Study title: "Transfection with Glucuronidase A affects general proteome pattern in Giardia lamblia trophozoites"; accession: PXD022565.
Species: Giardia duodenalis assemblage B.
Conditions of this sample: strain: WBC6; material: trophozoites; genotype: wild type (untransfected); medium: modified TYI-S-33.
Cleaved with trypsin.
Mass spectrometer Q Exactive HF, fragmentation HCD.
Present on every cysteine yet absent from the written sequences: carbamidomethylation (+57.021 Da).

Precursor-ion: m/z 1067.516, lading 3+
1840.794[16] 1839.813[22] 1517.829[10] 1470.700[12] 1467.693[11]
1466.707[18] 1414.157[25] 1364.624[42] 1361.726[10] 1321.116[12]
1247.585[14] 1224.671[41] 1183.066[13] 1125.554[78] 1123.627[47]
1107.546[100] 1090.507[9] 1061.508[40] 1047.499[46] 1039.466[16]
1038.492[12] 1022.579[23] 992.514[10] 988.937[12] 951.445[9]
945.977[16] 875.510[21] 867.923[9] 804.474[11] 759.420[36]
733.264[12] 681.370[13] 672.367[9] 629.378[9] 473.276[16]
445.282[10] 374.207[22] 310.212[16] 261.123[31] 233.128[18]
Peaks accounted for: 804.47 y7, 875.51 y8 +A, 1022.58 y9 +F, 1123.63 y10 +T, 1224.67 y11 +T, 1361.73 y12 +H, 681.37 y12²⁺, 867.92 y15²⁺ +EED, 1047.50 y18²⁺ +PFD, 629.38 b5, 992.51 b8 +SFE, 1107.55 b9 +D, 1466.71 b12 +PFD, 1839.81 b15 +EED, 988.94 b16²⁺ +H, 1039.47 b17²⁺ +T, 672.37 y12-H2O²⁺, 1038.49 y18-H2O²⁺, 1061.51 p-H2O³⁺, 233.13 int YP-CO, 261.12 int YP, 310.21 int PIV, 374.21 int YPI, 473.28 int YPIV, 733.26 int PFDEED
Putative peptide: RYPIVSFEDPFDEEDHTTFANFLAALR
Confidence: 0.90
Mods: none; Elemental formula: C147H210N36O45; Calculated mass: 3199.5251 Da; Cleavages seen: 10 of 26